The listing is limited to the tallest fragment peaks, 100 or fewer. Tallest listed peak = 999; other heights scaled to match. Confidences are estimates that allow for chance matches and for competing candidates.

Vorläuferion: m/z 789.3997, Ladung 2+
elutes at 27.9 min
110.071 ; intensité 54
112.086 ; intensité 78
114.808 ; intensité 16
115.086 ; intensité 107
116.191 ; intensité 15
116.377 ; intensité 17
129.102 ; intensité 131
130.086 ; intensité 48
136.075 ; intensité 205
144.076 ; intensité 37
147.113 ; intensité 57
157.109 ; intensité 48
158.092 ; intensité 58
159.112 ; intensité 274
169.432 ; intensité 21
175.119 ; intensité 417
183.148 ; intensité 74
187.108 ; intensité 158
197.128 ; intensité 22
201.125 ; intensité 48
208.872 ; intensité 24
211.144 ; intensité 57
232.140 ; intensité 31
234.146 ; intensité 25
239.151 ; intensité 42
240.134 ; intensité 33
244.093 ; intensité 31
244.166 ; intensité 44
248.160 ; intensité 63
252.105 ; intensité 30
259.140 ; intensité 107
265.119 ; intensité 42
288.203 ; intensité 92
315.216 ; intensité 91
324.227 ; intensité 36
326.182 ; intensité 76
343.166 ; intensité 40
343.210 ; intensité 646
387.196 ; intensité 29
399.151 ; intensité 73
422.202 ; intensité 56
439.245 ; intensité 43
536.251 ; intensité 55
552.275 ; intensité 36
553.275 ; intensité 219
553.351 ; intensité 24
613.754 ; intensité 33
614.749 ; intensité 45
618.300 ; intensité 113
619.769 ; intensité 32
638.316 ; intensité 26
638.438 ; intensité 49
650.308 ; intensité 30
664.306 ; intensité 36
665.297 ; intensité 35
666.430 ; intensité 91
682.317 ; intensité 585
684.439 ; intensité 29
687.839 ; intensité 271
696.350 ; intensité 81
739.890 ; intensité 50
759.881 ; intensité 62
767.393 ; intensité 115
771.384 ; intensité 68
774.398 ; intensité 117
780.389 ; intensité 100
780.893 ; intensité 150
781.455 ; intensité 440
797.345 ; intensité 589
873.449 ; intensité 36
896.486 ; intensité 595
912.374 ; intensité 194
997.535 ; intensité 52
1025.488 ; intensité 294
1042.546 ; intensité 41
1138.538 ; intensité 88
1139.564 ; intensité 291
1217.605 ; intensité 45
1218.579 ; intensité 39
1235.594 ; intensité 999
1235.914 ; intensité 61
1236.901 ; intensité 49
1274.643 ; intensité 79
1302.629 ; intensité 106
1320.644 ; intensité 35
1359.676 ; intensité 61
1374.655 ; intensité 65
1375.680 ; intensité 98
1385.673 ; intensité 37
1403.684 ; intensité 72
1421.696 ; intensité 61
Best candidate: SVRPLLDDENYTR (99%)
Molecular formula: C67H108N20O24 | Calculated mass: 1576.7845 Da | Precursor mass error: +0.2 ppm | Matched intensity: 76% | Cleavages seen: 11 of 12 | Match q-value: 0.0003
What each peak is: y(1) = 175.119, y(4) = 553.275, y(5) = 682.317, y(6) = 797.345, y(7) = 912.374, y(9) = 1138.538, y(10) = 1235.594, y(10)^2 = 618.300, y(11)^2 = 696.350, b(2) = 187.108, b(3) = 343.210, b(5) = 553.351, b(6) = 666.430, b(7) = 781.455, b(8) = 896.486, b(10) = 1139.564, b(11) = 1302.629, b(12) = 1403.684, y(1)-18 = 157.109, y(1)-17 = 158.092, y(2)-17 = 259.140, y(3)-17 = 422.202, y(4)-17 = 536.251, y(5)-18 = 664.306, y(5)-17 = 665.297, y(10)-17 = 1218.579, y(11)-17 = 1374.655, y(11)-17^2 = 687.839, b(3)-17 = 326.182, b(12)-18 = 1385.673, a(2) = 159.112, a(3) = 315.216, a(6) = 638.438, a(11) = 1274.643, a(12) = 1375.680, parent-18^2 = 780.389, parent-17^2 = 780.893, PL-28 internal = 183.148, PL internal = 211.144, EN internal = 244.093, YT internal = 265.119, PLL internal = 324.227, imm R-17 = 112.086, imm Y = 136.075

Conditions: organism=Drosophila melanogaster. Recorded for this sample: strain: Schneider 2 (S2) cells; material: cultured cells; medium: Sf-900II serum-free medium. Enzyme used for proteolysis: trypsin.